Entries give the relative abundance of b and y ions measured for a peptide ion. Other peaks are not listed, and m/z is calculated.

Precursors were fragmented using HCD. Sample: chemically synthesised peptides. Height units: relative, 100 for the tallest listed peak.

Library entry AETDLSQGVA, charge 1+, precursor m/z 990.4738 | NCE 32
201.0870 -- 82 [b2]
302.1347 -- 35 [b3]
417.1616 -- 100 [b4]
530.2457 -- 59 [b5]
617.2777 -- 26 [b6]
802.3577 -- 65 [b8]

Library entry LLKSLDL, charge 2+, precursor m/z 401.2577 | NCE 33
132.1019 -- 62 [y1]
227.1754 -- 17 [b2]
247.1288 -- 41 [y2]
355.2704 -- 6 [b3]
360.2129 -- 3 [y3]
442.3024 -- 18 [b4]
447.2449 -- 5 [y4]
555.3865 -- 6 [b5]
575.3399 -- 100 [y5]
670.4134 -- 16 [b6]
688.4240 -- 45 [y6]

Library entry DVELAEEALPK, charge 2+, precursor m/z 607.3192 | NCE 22
147.1128 -- 3 [y1]
215.1026 -- 62 [b2]
244.1656 -- 69 [y2]
344.1452 -- 68 [b3]
357.2496 -- 20 [y3]
379.2082 -- 4 [y7++]
428.2867 -- 8 [y4]
435.7502 -- 1 [y8++]
457.2293 -- 27 [b4]
500.2715 -- 30 [y9++]
528.2664 -- 17 [b5]
557.3293 -- 15 [y5]
657.3090 -- 5 [b6]
686.3719 -- 49 [y6]
757.4091 -- 100 [y7]
786.3516 -- 4 [b7]
857.3887 -- 21 [b8]
870.4931 -- 61 [y8]
970.4728 -- 17 [b9]
999.5357 -- 72 [y9]

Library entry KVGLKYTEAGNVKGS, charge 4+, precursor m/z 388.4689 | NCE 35
106.0499 -- 30 [y1]
163.0713 -- 5 [y2]
195.6210 -- 3 [y4++]
228.1707 -- 30 [b2]
252.6425 -- 3 [y5++]
285.1921 -- 8 [b3]
291.1663 -- 100 [y3]
390.2347 -- 32 [y4]
395.7447 -- 22 [b7++]
398.2762 -- 22 [b4]
460.2660 -- 16 [b8++]
495.7846 -- 3 [b9++]
504.2776 -- 14 [y5]
526.3712 -- 5 [b5]
561.2991 -- 11 [y6]

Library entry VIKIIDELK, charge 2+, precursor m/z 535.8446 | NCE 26
147.1128 -- 10 [y1]
213.1598 -- 23 [b2]
260.1969 -- 24 [y2]
341.2547 -- 6 [b3]
389.2395 -- 16 [y3]
429.7684 -- 100 [y7++]
454.3388 -- 13 [b4]
486.3104 -- 24 [y8++]
504.2664 -- 9 [y4]
567.4229 -- 4 [b5]
617.3505 -- 31 [y5]
682.4498 -- 13 [b6]
730.4345 -- 53 [y6]
811.4924 -- 11 [b7]
858.5295 -- 82 [y7]
924.5764 -- 4 [b8]
971.6136 -- 4 [y8]